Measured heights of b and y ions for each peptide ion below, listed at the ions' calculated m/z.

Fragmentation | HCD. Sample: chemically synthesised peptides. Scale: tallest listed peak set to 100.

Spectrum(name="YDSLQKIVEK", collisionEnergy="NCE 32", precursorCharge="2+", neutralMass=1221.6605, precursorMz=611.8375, mz_array=[147.113,276.155,279.098,366.130,372.734,375.224,429.276,472.792,479.214,488.308,530.306,607.272,616.403,735.367,744.461,848.451,857.545,944.578,947.520,1059.604,1076.562], intensity_array=[74,53,100,61,5,48,10,83,6,45,48,18,57,10,61,42,30,72,25,46,9], assignment=["y1","y2","b2","b3","y6^2","y3","y7^2","y8^2","b4","y4","y9^2","b5","y5","b6","y6","b7","y7","y8","b8","y9","b9"])

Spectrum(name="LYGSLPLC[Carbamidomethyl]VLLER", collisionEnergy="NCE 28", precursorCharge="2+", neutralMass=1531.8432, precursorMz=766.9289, mz_array=[175.119,277.155,304.162,334.176,417.246,421.208,500.286,530.330,534.292,556.828,629.398,710.387,789.429,902.513,999.566,1112.650,1199.682,1256.703,1419.766], intensity_array=[2,10,2,5,3,9,13,3,7,4,2,4,6,3,100,8,4,26,2], assignment=["y1","b2","y2","b3","y3","b4","y8^2","y4","b5","y9^2","y5","y12^2","y6","y7","y8","y9","y10","y11","y12"])

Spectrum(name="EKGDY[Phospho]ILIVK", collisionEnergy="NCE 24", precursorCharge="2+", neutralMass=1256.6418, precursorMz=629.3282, mz_array=[147.113,246.181,258.145,315.166,359.265,430.193,450.199,472.349,500.759,506.741,564.807,585.433,786.307,828.463,899.391,943.490,1000.511,1012.475,1111.543], intensity_array=[32,55,13,1,16,4,4,9,4,4,37,3,3,13,13,6,100,25,15], assignment=["y1","y2","b2","b3","y3","b4","b7^2","y4","y8^2","b8^2","y9^2","y5","b6","y6","b7","y7","y8","b8","b9"])

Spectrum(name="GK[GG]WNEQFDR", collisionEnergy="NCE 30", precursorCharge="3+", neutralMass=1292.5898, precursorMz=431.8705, mz_array=[175.119,219.111,283.140,290.146,300.167,300.648,365.169,437.214,486.246,565.273,600.289,694.315,729.331,808.358,994.438], intensity_array=[55,3,5,44,16,3,5,100,16,47,9,20,7,8,3], assignment=["y1","y3^2","y4^2","y2","b2","b4^2","b5^2","y3","b3","y4","b4","y5","b5","y6","y7"])

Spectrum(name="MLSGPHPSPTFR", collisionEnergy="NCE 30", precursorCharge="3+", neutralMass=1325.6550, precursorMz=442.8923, mz_array=[175.119,245.132,260.648,322.187,352.690,421.219,469.746,498.257,520.288,541.773,598.315,607.320,704.373,841.432,938.484], intensity_array=[6,8,2,1,4,7,7,13,12,100,48,8,99,9,1], assignment=["y1","b2","y4^2","y2","y6^2","y7^2","y8^2","y9^2","y4","y10^2","y11^2","y5","y6","y7","y8"])

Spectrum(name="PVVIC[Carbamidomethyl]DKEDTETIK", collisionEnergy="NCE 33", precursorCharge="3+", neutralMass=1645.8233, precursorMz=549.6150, mz_array=[147.113,197.128,260.197,296.197,361.245,409.281,482.253,591.335,619.782,676.324,684.339,694.324,706.362,725.858,775.393,835.404,963.499,1078.526,1238.557,1351.641], intensity_array=[69,100,21,43,19,10,12,24,75,69,12,6,27,100,54,37,15,23,24,6], assignment=["y1","b2","y2","b3","y3","b4","y8^2","y5","y10^2","y11^2","b6","b12^2","y6","y12^2","y13^2","y7","y8","y9","y10","y11"])

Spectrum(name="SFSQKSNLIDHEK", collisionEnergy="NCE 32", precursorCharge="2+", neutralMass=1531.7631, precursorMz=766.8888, mz_array=[147.113,235.108,276.155,322.140,413.214,450.198,528.241,542.293,578.293,606.323,629.315,641.325,649.839,665.325,693.836,723.373,754.409,868.452,892.452,955.484,1005.536,1083.579,1120.563,1211.638,1257.622,1298.670], intensity_array=[11,74,27,18,68,11,52,14,6,9,22,38,52,12,23,10,14,23,10,100,7,49,28,9,9,30], assignment=["y1","b2","y2","b3","y3","b4","y4","y9^2","b5","y10^2","b11^2","y5","y11^2","b6","b12^2","y12^2","y6","y7","b8","y8","b9","y9","b10","y10","b11","y11"])

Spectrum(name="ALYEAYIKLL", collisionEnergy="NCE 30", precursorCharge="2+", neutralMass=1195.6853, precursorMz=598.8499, mz_array=[132.102,185.128,245.186,348.192,373.281,477.234,486.365,506.789,548.271,649.428,711.335,720.465,849.508,1012.571], intensity_array=[22,100,37,50,78,38,31,16,22,42,30,92,44,45], assignment=["y1","b2","y2","b3","y3","b4","y4","y8^2","b5","y5","b6","y6","y7","y8"])

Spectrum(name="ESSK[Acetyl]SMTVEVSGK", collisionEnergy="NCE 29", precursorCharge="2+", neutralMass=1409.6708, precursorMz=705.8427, mz_array=[147.113,204.134,217.082,291.166,390.235,474.219,519.277,554.289,597.805,618.346,719.393,850.434,937.466,1021.451,1107.571,1194.604], intensity_array=[6,9,2,44,18,2,24,9,8,17,36,35,100,2,11,7], assignment=["y1","y2","b2","y3","y4","b4","y5","y10^2","y11^2","y6","y7","y8","y9","b9","y10","y11"])

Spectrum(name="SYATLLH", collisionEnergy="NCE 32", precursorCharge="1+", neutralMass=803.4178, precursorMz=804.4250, mz_array=[156.077,251.103,269.161,322.140,382.245,423.187,483.293,536.271,554.330,649.356], intensity_array=[100,26,62,29,12,39,11,15,6,5], assignment=["y1","b2","y2","b3","y3","b4","y4","b5","y5","b6"])

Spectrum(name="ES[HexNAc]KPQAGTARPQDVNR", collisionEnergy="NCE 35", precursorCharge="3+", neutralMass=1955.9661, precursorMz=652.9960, mz_array=[175.119,289.162,388.230,503.257,557.292,592.810,656.839,705.366,728.369,769.413], intensity_array=[13,2,36,3,8,12,9,100,11,5], assignment=["y1","y2","y3","y4","y10^2","y11^2","y12^2","y13^2","y6","y14^2"])

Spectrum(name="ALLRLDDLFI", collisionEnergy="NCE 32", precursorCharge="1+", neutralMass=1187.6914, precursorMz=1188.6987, mz_array=[185.128,298.213,454.314,567.398,682.425,797.452,891.493,910.536,1004.578,1057.604], intensity_array=[7,4,13,3,39,100,2,6,2,9], assignment=["b2","b3","b4","b5","b6","b7","y7","b8","y8","b9"])